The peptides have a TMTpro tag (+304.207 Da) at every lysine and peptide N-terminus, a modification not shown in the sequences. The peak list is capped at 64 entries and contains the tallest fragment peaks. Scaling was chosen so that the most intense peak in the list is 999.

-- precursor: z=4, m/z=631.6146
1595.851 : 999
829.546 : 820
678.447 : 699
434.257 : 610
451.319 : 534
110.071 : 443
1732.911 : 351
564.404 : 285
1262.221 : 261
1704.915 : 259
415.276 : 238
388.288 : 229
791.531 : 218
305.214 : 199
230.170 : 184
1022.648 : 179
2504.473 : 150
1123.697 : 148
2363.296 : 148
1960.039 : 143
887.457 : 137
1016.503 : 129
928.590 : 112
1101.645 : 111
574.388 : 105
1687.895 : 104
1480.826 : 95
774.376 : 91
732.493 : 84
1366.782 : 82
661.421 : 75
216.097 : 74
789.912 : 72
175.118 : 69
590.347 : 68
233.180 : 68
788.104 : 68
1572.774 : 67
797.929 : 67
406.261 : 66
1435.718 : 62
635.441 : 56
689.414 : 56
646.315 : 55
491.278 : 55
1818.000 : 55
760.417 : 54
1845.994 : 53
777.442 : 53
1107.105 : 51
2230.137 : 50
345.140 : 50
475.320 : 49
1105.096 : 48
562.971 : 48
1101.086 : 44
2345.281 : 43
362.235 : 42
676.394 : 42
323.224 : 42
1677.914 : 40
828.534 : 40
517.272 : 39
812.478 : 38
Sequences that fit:
1) EGVKTENNDHINLK, secure
PTMs: only the fixed ones
Elemental formula: C91[13C]21H186N24[15N]6O34
Calculated monoisotopic mass: 2522.4274 Da
Precursor error: +0.7 ppm
Intensity explained: 62%
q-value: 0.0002
Organism: Mus musculus
Order taken from the database: E6-N7
Ions assigned: 110.071: H immonium; 305.214: cleaved tag; 345.140: internal TEN; 406.261: a1; 434.257: b1; 451.319: y1; 491.278: b2; 564.404: y2; 590.347: b3; 661.421: y3-NH3; 678.447: y3; 777.442: internal KTEN; 789.912: b9-NH3²⁺; 791.531: y4; 928.590: y5; 1022.648: b4; 1123.697: b5; 1262.221: precursor²⁺; 1366.782: b7; 1480.826: b8; 1595.851: b9; 1704.915: a10; 1732.911: b10; 1818.000: a11; 1845.994: b11; 1960.039: b12

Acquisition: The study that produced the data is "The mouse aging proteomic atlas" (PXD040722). The origin of the sample is Mus musculus. The sample: strain: C57BL/6J; genotype: wild type; mixed in run: ages 6, 15, 24 and 30 months. Proteins were cut into peptides with trypsin. Data acquired on Orbitrap Fusion Lumos.